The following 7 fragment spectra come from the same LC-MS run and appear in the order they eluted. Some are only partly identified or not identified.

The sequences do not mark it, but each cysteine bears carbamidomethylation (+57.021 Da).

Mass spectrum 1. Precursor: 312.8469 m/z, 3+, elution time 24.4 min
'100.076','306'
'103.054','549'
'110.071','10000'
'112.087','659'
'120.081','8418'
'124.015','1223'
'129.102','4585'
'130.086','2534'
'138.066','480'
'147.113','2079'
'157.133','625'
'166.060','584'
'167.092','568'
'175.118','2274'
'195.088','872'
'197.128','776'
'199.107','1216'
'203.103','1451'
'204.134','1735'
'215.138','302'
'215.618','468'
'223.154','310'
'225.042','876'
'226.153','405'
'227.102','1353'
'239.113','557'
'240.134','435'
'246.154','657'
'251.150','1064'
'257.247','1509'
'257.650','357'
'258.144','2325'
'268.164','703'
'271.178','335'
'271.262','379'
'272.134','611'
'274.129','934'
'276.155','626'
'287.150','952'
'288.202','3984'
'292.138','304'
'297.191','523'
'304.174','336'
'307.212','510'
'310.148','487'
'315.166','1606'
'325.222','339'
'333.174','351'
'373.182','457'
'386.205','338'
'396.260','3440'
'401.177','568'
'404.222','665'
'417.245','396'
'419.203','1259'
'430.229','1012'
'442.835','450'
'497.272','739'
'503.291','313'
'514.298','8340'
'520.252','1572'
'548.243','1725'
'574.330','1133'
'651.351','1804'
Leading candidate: LATHPEIR (99%)
Chemical formula: C41H69N13O12
Protein match: DDH domain-containing protein (HMPREF9195_01383, A0AA87NQH9)
Residues: 178-185
Measured neutral mass: 935.519 Da
Fragment ions:
| m/z | ion |
|---|---|
| 175.118 | y1 |
| 288.202 | y2 |
| 417.245 | y3 |
| 514.298 | y4 |
| 257.650 | y4++ |
| 651.351 | y5 |
| 271.178 | y2-NH3 |
| 497.272 | y4-NH3 |
| 268.164 | b3-H2O |
| 157.133 | a2 |
| 292.138 | int(ATH-H2O) |
| 310.148 | int(ATH) |
| 110.071 | imm H |
| 112.087 | imm R-NH3 |

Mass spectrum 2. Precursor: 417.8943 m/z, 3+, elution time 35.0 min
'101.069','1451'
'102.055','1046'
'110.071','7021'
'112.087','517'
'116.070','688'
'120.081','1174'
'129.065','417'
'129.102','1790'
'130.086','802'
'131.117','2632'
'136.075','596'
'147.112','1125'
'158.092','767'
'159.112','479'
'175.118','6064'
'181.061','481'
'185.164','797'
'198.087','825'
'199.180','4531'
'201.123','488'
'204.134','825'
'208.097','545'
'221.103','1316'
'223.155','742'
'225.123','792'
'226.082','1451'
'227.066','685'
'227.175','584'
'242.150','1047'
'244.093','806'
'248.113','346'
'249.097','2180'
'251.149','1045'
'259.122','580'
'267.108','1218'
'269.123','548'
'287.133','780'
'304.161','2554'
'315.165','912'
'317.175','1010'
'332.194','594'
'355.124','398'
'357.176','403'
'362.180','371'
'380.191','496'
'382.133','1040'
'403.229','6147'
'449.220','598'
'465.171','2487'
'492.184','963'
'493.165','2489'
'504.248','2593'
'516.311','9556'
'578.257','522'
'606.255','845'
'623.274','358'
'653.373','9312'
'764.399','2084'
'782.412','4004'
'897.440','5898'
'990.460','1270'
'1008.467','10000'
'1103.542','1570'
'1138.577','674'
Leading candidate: ILQDEHLVER (99%)
Chemical formula: C54H90N16O18
Protein match: Protein translocase subunit SecA (secA, A0AA87NRB2)
Residues: 679-688
Measured neutral mass: 1250.661 Da
Fragment ions:
| m/z | ion |
|---|---|
| 175.118 | y1 |
| 304.161 | y2 |
| 403.229 | y3 |
| 516.311 | y4 |
| 653.373 | y5 |
| 782.412 | y6 |
| 897.440 | y7 |
| 449.220 | y7++ |
| 1138.577 | y9 |
| 227.175 | b2 |
| 158.092 | y1-NH3 |
| 287.133 | y2-NH3 |
| 764.399 | y6-H2O |
| 1008.467 | y8-NH3 |
| 504.248 | y8-H2O++ |
| 199.180 | a2 |
| 223.155 | int(HL-CO) |
| 242.150 | int(LQ) |
| 244.093 | int(QD) |
| 249.097 | int(EH-H2O) |
| 251.149 | int(HL) |
| 267.108 | int(EH) |
| 357.176 | int(LQD) |
| 362.180 | int(EHL-H2O) |
| 380.191 | int(EHL) |
| 382.133 | int(DEH) |
| 101.069 | imm Q |
| 102.055 | imm E |
| 110.071 | imm H |
| 112.087 | imm R-NH3 |

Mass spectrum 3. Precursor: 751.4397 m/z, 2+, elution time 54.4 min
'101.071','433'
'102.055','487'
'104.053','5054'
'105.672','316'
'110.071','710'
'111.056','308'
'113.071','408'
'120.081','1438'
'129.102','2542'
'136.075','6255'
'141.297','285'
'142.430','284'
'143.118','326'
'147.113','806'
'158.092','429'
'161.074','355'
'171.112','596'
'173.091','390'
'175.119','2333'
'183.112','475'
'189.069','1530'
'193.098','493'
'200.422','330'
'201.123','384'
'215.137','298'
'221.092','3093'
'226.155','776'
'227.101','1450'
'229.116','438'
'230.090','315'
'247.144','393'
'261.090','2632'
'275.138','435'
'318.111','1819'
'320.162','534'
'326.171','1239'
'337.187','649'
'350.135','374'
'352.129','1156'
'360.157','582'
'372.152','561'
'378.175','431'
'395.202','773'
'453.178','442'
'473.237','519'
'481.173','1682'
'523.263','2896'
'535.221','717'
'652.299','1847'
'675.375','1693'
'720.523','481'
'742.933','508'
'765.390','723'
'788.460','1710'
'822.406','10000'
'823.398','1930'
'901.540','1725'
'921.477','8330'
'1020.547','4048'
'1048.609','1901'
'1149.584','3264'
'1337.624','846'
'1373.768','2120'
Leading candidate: KPEVFLIGATTIGR (99%)
Chemical formula: C69H116N18O19
Protein match: Electron transfer flavoprotein subunit alpha (HMPREF9195_00090, A0AA87NNY1)
Residues: 100-113
Measured neutral mass: 1500.865 Da
Fragment ions:
| m/z | ion |
|---|---|
| 175.119 | y1 |
| 675.375 | y7 |
| 788.460 | y8 |
| 901.540 | y9 |
| 1048.609 | y10 |
| 1373.768 | y13 |
| 226.155 | b2 |
| 158.092 | y1-NH3 |
| 337.187 | b3-H2O |
| 102.055 | imm E |
| 120.081 | imm F |
Probably mixed in: YGMEVVGIEQGYR, charge 2, m/z 750.86; its peaks: b2 221.092, b3 352.129, y3 395.202, b4 481.173, y4 523.263, y5 652.299, y6 765.390, y7 822.406, y8 921.477, y9 1020.547, y10 1149.584

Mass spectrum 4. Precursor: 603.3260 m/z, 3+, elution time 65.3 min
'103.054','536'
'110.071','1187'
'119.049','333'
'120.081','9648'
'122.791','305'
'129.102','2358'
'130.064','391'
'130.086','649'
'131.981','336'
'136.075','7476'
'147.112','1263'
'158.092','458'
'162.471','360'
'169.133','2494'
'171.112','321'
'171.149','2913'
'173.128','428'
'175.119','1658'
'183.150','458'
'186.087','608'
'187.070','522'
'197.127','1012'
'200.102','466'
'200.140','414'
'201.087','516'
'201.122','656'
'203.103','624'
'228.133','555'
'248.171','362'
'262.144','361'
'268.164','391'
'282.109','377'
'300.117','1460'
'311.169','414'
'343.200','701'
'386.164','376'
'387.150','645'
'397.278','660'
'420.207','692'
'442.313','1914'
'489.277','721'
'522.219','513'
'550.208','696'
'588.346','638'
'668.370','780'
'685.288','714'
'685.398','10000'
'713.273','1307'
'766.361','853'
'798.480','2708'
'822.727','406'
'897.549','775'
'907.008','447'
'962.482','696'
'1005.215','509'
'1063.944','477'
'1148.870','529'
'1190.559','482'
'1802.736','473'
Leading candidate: VVPSDSYYVLPVNLSR (90%)
Chemical formula: C83H130N20O25
Protein match: tyrosine ammonia-lyase (HMPREF9195_00718, A0AA87TFD7)
Residues: 69-84
Measured neutral mass: 1806.956 Da
Fragment ions:
| m/z | ion |
|---|---|
| 175.119 | y1 |
| 489.277 | y4 |
| 588.346 | y5 |
| 685.398 | y6 |
| 343.200 | y6++ |
| 798.480 | y7 |
| 897.549 | y8 |
| 158.092 | y1-NH3 |
| 668.370 | y6-NH3 |
| 171.149 | a2 |
| 169.133 | int(VP-CO) |
| 173.128 | int(LS-CO) |
| 197.127 | int(VP) |
| 200.140 | int(NL-CO) |
| 201.122 | int(LS) |
| 228.133 | int(NL) |
| 282.109 | int(PSD-H2O) |
| 300.117 | int(PSD) |
| 311.169 | int(PVN) |
| 387.150 | int(PSDS) |
| 713.273 | int(PSDSYY) |
| 136.075 | imm Y |

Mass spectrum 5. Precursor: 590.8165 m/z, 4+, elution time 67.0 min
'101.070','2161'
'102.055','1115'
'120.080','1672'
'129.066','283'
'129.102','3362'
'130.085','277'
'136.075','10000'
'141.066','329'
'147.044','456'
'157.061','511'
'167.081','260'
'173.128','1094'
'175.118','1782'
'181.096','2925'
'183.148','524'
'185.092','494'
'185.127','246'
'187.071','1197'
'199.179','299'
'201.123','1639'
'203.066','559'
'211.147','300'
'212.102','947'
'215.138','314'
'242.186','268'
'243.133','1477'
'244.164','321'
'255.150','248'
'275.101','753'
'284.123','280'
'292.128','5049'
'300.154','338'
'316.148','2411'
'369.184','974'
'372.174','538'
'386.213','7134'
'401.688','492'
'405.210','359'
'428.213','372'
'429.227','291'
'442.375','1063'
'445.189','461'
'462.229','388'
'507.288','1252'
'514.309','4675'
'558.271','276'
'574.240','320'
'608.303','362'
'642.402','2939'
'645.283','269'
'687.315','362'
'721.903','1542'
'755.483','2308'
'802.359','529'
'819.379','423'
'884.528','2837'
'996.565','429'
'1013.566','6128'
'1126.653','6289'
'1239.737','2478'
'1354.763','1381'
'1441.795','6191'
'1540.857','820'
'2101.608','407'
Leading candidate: YQLGEQTVSDIIEELKKPNR (99%)
Chemical formula: C103H170N28O35
Protein match: Competence protein ComEA helix-hairpin-helix repeat region (HMPREF9195_00859, A0AA87NN62)
Residues: 602-621
Measured neutral mass: 2359.237 Da
Fragment ions:
| m/z | ion |
|---|---|
| 175.118 | y1 |
| 386.213 | y3 |
| 514.309 | y4 |
| 642.402 | y5 |
| 755.483 | y6 |
| 884.528 | y7 |
| 1013.566 | y8 |
| 507.288 | y8++ |
| 1126.653 | y9 |
| 1239.737 | y10 |
| 1354.763 | y11 |
| 1441.795 | y12 |
| 1540.857 | y13 |
| 292.128 | b2 |
| 405.210 | b3 |
| 462.229 | b4 |
| 369.184 | y3-NH3 |
| 275.101 | b2-NH3 |
| 173.128 | int(TV-CO) |
| 187.071 | int(GE) |
| 201.123 | int(TV) |
| 203.066 | int(SD) |
| 212.102 | int(PN) |
| 215.138 | int(IE-CO) |
| 242.186 | int(LK) |
| 243.133 | int(IE) |
| 300.154 | int(LGE) |
| 316.148 | int(SDI) |
| 372.174 | int(IEE) |
| 428.213 | int(QLGE) |
| 101.070 | imm Q |
| 102.055 | imm E |
| 136.075 | imm Y |

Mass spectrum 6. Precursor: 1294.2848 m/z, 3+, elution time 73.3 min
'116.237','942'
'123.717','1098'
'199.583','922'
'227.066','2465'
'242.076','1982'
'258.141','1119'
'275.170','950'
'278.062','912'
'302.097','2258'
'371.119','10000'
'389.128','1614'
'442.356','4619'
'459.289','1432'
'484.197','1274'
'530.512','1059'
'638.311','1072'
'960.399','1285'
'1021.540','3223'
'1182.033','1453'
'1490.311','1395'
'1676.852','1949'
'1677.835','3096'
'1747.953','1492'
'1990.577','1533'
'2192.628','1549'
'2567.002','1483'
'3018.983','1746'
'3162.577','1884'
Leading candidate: [+42.0106]-SDGSISQNEIDALLSGM[+15.9949]GGSAGVPTDGALTPAHQEALQK (60%)
Measured neutral mass: 3879.833 Da
Fragment ions:
| m/z | ion |
|---|---|
| 275.170 | y2 |
| 459.289 | y4 |
| 1021.540 | y9 |
| 1676.852 | y16 |
| 302.097 | b3 |
| 389.128 | b4 |
| 258.141 | y2-NH3 |
| 227.066 | b2-H2O |
| 371.119 | b4-H2O |
| 484.197 | b5-H2O |

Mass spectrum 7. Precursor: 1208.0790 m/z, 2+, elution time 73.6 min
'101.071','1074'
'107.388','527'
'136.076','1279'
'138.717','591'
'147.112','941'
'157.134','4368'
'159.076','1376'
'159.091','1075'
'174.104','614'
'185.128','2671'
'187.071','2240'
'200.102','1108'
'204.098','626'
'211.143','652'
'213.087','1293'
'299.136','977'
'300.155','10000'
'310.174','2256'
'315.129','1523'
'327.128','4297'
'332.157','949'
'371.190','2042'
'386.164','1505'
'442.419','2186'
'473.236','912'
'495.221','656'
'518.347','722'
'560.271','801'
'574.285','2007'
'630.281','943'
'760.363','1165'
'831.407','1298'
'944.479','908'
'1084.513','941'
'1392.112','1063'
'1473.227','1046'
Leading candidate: ALDAQPDNPAYLDSLAWTYYK (99%)
Chemical formula: C112H159N25O35
Protein match: Tetratricopeptide repeat protein (HMPREF9195_01692, A0AA87NT82)
Residues: 168-188
Measured neutral mass: 2414.143 Da
Fragment ions:
| m/z | ion |
|---|---|
| 147.112 | y1 |
| 310.174 | y2 |
| 473.236 | y3 |
| 574.285 | y4 |
| 760.363 | y5 |
| 831.407 | y6 |
| 944.479 | y7 |
| 185.128 | b2 |
| 300.155 | b3 |
| 371.190 | b4 |
| 157.134 | a2 |
| 159.076 | int(DA-CO) |
| 187.071 | int(DA) |
| 200.102 | int(AQ) |
| 213.087 | int(PD) |
| 315.129 | int(DAQ) |
| 327.128 | int(PDN) |
| 332.157 | int(PAY) |
| 495.221 | int(PDNPA) |
| 560.271 | int(PAYLD) |
| 101.071 | imm Q |
| 136.076 | imm Y |
| 159.091 | imm W |

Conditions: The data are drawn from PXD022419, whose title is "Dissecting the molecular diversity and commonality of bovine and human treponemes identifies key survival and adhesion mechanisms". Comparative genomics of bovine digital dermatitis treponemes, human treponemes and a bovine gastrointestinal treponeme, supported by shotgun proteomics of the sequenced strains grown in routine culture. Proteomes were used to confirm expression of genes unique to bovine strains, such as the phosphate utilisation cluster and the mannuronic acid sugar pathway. The proteins were cleaved with trypsin. What were the spectra measured on? Q Exactive.